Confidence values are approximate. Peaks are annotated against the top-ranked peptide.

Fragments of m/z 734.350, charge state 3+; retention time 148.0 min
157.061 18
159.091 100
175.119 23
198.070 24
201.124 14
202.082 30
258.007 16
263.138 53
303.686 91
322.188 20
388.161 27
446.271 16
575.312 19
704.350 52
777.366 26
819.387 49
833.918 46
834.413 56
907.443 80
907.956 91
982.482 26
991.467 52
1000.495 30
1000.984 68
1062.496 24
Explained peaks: y1 +R = 175.12 | y4 +LAS = 446.27 | y5 +E = 575.31 | y6 +E = 704.35 | y7 +D = 819.39 | y9 +TA = 991.47 | y10 +A = 1062.50 | y14++ = 777.37 | y15++ +L = 833.92 | y16++ +F = 907.44 | y17++ +W = 1000.50 | b2 +SN = 202.08 | b3 +W = 388.16 | imm. W = 159.09 | y15++ isotope = 834.41
Ranking:
#1 SNWFLEQVIATADEELASR + a sodium ion in place of a proton (+21.982 Da) (site open) (fairly confident, 90%)
Protein: Aminopeptidase (pepC, A0AAX1K125)
Protein positions: 107-125
Organism: Streptococcus mutans

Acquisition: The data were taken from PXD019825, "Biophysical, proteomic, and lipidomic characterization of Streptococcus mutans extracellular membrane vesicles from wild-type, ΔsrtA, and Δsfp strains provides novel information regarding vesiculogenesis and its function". The sample analysed here came from Streptococcus mutans serotype C. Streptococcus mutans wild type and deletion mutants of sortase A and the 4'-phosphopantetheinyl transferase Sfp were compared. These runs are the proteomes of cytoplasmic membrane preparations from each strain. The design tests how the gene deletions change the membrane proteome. Proteins were cut into peptides with trypsin. MS used: Q Exactive HF.